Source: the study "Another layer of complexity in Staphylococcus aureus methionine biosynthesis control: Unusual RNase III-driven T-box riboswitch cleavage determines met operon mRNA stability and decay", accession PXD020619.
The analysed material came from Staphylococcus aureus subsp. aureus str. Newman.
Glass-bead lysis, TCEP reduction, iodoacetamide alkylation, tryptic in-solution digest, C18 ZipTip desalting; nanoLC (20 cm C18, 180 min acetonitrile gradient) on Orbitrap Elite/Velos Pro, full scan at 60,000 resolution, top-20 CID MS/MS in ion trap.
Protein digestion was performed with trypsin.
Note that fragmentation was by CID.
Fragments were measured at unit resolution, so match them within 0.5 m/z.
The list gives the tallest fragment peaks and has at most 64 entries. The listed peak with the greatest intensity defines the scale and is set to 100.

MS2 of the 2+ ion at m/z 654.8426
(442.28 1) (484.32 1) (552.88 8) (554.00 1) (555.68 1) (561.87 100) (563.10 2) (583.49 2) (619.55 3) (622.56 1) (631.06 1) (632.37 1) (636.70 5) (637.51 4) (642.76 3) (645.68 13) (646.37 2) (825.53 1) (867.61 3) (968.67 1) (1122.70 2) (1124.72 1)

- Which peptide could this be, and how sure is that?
  * GEPGTGNIVEAVR[Label:13C(6)15N(4)]	almost certain

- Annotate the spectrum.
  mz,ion
561.87,y11++
645.68,p-H2O++
552.88,y11-H2O++
867.61,y8
583.49,y5
825.53,b9

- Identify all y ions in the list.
  y5, y8 and y11.